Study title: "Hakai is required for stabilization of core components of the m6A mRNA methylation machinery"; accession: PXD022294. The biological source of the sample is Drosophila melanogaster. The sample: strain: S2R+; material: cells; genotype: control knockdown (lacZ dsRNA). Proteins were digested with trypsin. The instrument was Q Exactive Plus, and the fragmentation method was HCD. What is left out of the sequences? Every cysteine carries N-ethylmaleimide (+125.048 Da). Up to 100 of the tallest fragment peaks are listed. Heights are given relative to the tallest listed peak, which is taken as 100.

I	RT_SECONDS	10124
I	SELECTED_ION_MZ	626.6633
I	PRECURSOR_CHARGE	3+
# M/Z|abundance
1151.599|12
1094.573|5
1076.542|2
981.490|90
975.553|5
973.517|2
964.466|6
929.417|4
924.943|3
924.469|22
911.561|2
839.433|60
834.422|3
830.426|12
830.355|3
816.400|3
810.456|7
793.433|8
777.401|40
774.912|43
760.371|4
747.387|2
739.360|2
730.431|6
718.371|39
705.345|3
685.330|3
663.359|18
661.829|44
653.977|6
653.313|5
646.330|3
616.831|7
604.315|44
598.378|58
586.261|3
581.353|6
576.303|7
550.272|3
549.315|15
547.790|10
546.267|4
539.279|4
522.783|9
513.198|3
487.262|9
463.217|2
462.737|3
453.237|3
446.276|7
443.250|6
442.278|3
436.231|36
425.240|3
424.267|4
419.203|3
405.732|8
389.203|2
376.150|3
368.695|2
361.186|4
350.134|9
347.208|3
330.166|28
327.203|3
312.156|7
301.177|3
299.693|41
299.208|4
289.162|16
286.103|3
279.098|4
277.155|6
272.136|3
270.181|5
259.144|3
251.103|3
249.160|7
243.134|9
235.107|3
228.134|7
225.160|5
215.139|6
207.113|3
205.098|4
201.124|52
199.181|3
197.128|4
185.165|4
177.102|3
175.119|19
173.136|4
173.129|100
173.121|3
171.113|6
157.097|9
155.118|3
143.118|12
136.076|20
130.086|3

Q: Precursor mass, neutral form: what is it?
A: The value is 1876.968 Da, the product of (m/z − 1.00728) and 3.

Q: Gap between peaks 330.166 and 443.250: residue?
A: Gap 113.084: leucine or isoleucine (L/I), residue mass 113.084.

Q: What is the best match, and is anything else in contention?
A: SLELLDYAYPDPAVRR (99%)

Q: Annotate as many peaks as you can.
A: 136.076 imm Y, 143.118 int. AV-CO, 171.113 int. AV, 173.129 a2, 175.119 y1, 201.124 b2, 207.113 int. YA-CO, 215.139 int. LE-CO, 235.107 int. YA, 243.134 int. LE, 251.103 int. DY-CO, 279.098 int. DY, 299.693 y5^2, 312.156 b3-H2O, 330.166 b3, 350.134 int. DYA, 376.150 int. YPD, 405.732 y7^2, 424.267 int. PAVR, 425.240 b4-H2O, 443.250 b4, 463.217 int. LDYA, 487.262 y8^2, 513.198 int. DYAY, 522.783 y9^2, 581.353 y5-NH3, 598.378 y5, 604.315 y10^2, 653.313 y11-NH3^2, 661.829 y11^2, 718.371 y12^2, 774.912 y13^2, 793.433 y7-NH3, 810.456 y7, 830.426 y14-H2O^2, 834.422 b7, 839.433 y14^2, 973.517 y8

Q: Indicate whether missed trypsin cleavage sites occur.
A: 1, located after R15.

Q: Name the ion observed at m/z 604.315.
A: The peak at m/z 604.315 is assigned to y10^2, which represents the last 10 residues (YAYPDPAVRR), charge 2+.